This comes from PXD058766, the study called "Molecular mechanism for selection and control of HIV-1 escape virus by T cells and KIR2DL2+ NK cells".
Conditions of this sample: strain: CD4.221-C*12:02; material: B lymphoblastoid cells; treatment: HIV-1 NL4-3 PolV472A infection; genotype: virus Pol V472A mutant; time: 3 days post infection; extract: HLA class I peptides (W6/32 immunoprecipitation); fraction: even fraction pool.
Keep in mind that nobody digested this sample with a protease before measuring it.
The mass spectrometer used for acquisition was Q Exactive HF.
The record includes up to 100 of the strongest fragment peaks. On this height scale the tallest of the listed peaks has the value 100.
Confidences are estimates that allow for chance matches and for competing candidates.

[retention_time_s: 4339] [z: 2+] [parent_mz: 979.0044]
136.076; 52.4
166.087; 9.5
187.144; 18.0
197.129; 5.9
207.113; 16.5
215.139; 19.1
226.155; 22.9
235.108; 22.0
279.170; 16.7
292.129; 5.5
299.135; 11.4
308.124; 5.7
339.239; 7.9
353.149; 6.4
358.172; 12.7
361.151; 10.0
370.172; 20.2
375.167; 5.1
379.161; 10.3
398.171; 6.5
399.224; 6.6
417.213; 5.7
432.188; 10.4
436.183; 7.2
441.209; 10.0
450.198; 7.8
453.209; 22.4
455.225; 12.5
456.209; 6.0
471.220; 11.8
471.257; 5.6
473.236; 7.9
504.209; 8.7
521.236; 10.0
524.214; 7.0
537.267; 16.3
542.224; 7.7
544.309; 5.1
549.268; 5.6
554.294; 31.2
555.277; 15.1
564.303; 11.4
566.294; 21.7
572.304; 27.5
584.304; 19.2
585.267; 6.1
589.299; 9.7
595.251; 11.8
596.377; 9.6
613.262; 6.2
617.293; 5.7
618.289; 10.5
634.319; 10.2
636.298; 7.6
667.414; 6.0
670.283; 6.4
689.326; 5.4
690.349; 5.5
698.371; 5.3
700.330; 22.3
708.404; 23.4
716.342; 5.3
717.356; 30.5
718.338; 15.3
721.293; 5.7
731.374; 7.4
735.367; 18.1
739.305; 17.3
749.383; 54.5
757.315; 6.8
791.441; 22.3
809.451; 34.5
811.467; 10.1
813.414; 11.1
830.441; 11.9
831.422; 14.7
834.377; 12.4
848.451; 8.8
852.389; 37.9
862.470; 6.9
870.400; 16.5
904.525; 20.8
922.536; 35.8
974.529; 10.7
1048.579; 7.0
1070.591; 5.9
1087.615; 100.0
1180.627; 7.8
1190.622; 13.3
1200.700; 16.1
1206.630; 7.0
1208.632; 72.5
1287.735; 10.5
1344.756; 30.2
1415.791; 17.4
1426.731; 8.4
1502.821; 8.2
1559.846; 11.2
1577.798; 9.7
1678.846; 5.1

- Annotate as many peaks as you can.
  166.087 = y1 +F, 279.170 = y2 +L, 749.383 = y7, 862.470 = y8 +I, 1087.615 = y10 +PK, 544.309 = y10²⁺, 1200.700 = y11 +L, 1287.735 = y12 +S, 1344.756 = y13 +G, 1415.791 = y14 +A, 708.404 = y14²⁺, 1502.821 = y15 +S, 1559.846 = y16 +G, 235.108 = b2 +YA, 398.171 = b3 +Y, 542.224 = b5 +GS, 613.262 = b6 +A, 670.283 = b7 +G, 757.315 = b8 +S, 870.400 = b9 +L, 1208.632 = b12 +PKI, 1577.798 = b16, 1678.846 = b17 +T, 634.319 = y6-H2O, 731.374 = y7-H2O, 1070.591 = y10-NH3, 524.214 = b5-H2O, 595.251 = b6-H2O, 739.305 = b8-H2O, 852.389 = b9-H2O, 1190.622 = b12-H2O, 207.113 = a2, 370.172 = a3, 585.267 = a6, 187.144 = int(TL-CO), 197.129 = int(TL-H2O), 215.139 = int(TL), 226.155 = int(PK), 292.129 = int(AYG), 299.135 = int(PSN), 308.124 = int(YGS), 339.239 = int(LPK), 379.161 = int(AYGS), 471.220 = int(PSNAT), 584.304 = int(PSNATL), 136.076 = immonium Y

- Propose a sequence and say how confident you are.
  YAYGSAGSLPKIPSNATLF
Confidence in the match: 99%
Not ruled out: none close